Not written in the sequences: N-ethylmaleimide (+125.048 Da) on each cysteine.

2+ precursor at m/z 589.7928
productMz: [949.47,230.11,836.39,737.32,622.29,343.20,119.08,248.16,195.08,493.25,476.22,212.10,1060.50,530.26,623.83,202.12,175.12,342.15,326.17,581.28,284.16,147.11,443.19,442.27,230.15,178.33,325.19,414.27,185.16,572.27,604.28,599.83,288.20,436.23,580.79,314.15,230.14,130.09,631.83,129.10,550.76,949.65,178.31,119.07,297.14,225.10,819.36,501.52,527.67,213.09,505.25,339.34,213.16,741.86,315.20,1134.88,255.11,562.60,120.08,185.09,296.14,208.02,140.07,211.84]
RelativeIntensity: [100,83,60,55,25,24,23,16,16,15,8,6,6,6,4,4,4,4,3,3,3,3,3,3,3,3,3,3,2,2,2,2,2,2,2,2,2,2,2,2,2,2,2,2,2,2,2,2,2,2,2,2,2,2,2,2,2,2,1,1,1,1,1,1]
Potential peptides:
1. TQLVDEGFNR (99%)
Chemical formula: C50H79N15O18; Mass error: -1.4 ppm; Explained intensity: 76%; Bond coverage: 7 of 9; Stretches of unproven order: T1-Q2, F8-N9
Annotation:
120.08	imm. F
175.12	y1
185.16	int LV-CO
202.12	a2
212.10	b2-H2O
213.09	b2-NH3
213.16	int LV
230.11	b2
315.20	a3
325.19	b3-H2O
326.17	b3-NH3
343.20	b3
414.27	a4
436.23	y3
442.27	b4
493.25	y4
530.26	y9-H2O^2
580.79	precursor-H2O^2
581.28	precursor-NH3^2
604.28	y5-H2O
622.29	y5
737.32	y6
819.36	y7-NH3
836.39	y7
949.47	y8
1060.50	y9-NH3

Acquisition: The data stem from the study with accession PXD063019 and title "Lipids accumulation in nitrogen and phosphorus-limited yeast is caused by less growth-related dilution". The study's record names Yarrowia lipolytica and Rhodotorula toruloides. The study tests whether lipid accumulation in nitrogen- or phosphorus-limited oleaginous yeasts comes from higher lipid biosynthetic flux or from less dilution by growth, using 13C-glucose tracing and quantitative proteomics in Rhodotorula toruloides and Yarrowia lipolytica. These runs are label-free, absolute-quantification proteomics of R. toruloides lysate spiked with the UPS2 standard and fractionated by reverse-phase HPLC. Cleaved with trypsin. Which fragmentation method? HCD.